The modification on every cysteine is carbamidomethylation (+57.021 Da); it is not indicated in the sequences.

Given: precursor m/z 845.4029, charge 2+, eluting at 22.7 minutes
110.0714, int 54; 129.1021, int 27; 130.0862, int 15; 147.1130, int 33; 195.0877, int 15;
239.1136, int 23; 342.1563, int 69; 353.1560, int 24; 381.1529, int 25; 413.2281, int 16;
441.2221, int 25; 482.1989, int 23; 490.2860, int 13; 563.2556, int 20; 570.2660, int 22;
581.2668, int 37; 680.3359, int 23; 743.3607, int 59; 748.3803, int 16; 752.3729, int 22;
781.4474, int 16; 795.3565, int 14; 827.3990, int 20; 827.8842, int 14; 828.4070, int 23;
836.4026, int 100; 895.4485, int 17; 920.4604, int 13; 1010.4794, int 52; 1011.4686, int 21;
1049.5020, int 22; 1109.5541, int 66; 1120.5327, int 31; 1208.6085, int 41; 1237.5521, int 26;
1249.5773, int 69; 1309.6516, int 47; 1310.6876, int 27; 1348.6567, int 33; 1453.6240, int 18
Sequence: FGHVEAETDVDTLEK - 99%
Modified residues: none | Formula: C73H112N18O28 | Intensity explained: 50% | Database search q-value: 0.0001 | Residues whose order the peaks leave open: F1-G2, T8-D11, T12-E14
Peak identities:
110.07  imm. H
129.10  y1-18
130.09  y1-17
147.11  y1
195.09  internal-GH
342.16  b3
413.23  a4
441.22  b4
490.29  y4
570.27  b5
743.36  y13^2
836.40  prec-18^2
920.46  y8
1049.50  y9
1120.53  y10
1249.58  y11
1348.66  y12
Likely interfering peptide: GEGHTVVDFSEQGSLK, charge 2, m/z 845.41; its peaks: b4 381.15, b5 482.20, b6 581.27, b7 680.34, y7 748.38, y8 895.45, y9 1010.48, y10 1109.55, y11 1208.61

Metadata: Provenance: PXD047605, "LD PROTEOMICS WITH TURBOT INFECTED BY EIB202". The sample was sourced from Scophthalmus maximus. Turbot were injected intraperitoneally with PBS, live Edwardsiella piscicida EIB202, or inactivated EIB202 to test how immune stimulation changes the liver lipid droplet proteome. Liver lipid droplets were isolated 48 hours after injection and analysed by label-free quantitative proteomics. Conditions of this sample: material: liver lipid droplets; time: 48 hours post-injection; treatment: PBS injection (control). The peptides come from proteins digested with trypsin. MS instrument: Q Exactive HF | fragmentation: HCD.